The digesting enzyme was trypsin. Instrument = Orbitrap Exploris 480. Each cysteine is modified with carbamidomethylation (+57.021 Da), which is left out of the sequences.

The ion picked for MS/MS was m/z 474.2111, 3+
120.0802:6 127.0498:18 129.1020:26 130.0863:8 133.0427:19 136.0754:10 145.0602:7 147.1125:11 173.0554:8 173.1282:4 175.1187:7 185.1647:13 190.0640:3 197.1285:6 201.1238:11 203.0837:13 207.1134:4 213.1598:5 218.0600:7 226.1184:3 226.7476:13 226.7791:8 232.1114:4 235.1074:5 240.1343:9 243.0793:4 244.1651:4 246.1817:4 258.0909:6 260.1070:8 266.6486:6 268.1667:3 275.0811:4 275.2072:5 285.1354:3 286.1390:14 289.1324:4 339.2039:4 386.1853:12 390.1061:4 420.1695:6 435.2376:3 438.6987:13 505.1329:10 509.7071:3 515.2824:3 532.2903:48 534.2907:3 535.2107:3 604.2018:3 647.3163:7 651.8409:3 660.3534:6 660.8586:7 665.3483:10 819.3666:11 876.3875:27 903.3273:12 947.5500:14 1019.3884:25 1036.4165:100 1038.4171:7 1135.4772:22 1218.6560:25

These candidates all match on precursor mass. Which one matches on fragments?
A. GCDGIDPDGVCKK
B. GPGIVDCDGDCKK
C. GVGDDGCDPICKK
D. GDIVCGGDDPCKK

D, GDIVCGGDDPCKK. A count of matched b and y ions gives 5 for A, 3 for B, 3 for C and 13 for D.

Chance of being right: 99%
Fragment assignments: 1036.4165 y9, 532.2903 y4, 876.3875 y8, 129.1020 y1-18, 1019.3884 y9-17, 1135.4772 y10, 133.0427 immonium C(cam), 286.1390 b3, 438.6987 y8^2, 185.1647 IV-28 internal, 386.1853 PCK internal, 147.1125 y1, 819.3666 y7, 260.1070 VC internal, 173.0554 b2, 130.0863 y1-17, 647.3163 y5, 218.0600 CG internal, 145.0602 a2, 258.0909 PC internal, 266.6486 y4^2, 213.1598 IV internal, 275.2072 y2, 390.1061 CGGD internal, 289.1324 CK internal, 232.1114 VC-28 internal, 275.0811 CGG internal, 509.7071 y9-18^2, 190.0640 CG-28 internal, 435.2376 y3